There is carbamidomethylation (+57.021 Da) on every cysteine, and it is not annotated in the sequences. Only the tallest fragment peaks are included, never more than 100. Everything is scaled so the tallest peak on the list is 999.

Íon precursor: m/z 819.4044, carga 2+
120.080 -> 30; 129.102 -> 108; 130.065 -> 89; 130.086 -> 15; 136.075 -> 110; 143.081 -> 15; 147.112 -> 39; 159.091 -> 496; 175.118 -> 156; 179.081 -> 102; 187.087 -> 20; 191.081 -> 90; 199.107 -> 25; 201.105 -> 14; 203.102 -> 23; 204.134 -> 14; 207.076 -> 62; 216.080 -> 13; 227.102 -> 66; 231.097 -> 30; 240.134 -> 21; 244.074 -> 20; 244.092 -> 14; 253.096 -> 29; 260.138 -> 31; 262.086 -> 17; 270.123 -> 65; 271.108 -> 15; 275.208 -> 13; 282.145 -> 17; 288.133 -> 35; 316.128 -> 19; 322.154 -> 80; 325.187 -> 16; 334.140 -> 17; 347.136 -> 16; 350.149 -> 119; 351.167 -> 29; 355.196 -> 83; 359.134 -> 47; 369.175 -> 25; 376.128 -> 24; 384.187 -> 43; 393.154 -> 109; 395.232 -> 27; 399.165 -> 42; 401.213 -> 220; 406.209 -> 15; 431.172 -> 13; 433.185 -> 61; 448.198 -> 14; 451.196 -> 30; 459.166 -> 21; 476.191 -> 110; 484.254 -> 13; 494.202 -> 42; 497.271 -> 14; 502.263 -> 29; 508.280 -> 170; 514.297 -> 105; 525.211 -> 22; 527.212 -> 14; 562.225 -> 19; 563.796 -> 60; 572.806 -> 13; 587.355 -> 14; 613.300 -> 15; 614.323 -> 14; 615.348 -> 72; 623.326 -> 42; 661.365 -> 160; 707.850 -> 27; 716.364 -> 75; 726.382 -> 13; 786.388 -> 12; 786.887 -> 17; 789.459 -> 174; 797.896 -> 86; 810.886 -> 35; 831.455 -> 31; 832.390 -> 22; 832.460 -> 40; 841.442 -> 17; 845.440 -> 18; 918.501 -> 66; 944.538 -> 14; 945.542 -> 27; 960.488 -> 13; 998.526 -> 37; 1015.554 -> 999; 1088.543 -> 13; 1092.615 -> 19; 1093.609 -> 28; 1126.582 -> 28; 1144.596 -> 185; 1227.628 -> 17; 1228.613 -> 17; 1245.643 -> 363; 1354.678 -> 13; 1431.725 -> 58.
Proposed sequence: (carb)-YWTEPEKFLPER
Confidence in the match: very high
Formula: C77H108N18O22
Calculated monoisotopic mass: 1636.7886 Da
Observed mass: 1636.794 Da
Peaks accounted for: 120.080 (imm. F); 136.075 (imm. Y); 159.091 (imm. W); 175.118 (y1); 179.081 (a1); 199.107 (EP-28 internal); 203.102 (TE-28 internal); 207.076 (b1); 227.102 (EP internal); 231.097 (TE internal); 260.138 (WT-28 internal); 270.123 (WT-18 internal); 288.133 (WT internal); 355.196 (PEK internal); 384.187 (y3-17); 393.154 (b2); 395.232 (y6^2); 401.213 (y3); 476.191 (b3-18); 494.202 (b3); 497.271 (y4-17); 502.263 (PEKF internal); 508.280 (y8^2); 514.297 (y4); 563.796 (y9-18^2); 572.806 (y9^2); 614.323 (y10-18^2); 615.348 (PEKFL internal); 623.326 (y10^2); 661.365 (y5); 707.850 (y11-17^2); 716.364 (y11^2); 789.459 (y6); 810.886 (prec-17^2); 918.501 (y7); 998.526 (y8-17); 1015.554 (y8); 1126.582 (y9-18); 1144.596 (y9); 1227.628 (y10-18); 1228.613 (y10-17); 1245.643 (y10); 1431.725 (y11)

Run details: The sample comes from Homo sapiens. Sample conditions: clinical group: histologically normal; time: fetal; material: liver; extract: basic reversed-phase peptide fractionation; method: basic reversed-phase fractionation, LTQ Orbitrap Elite; fraction: 15. The enzyme used for digestion was trypsin. Precursors were fragmented using HCD.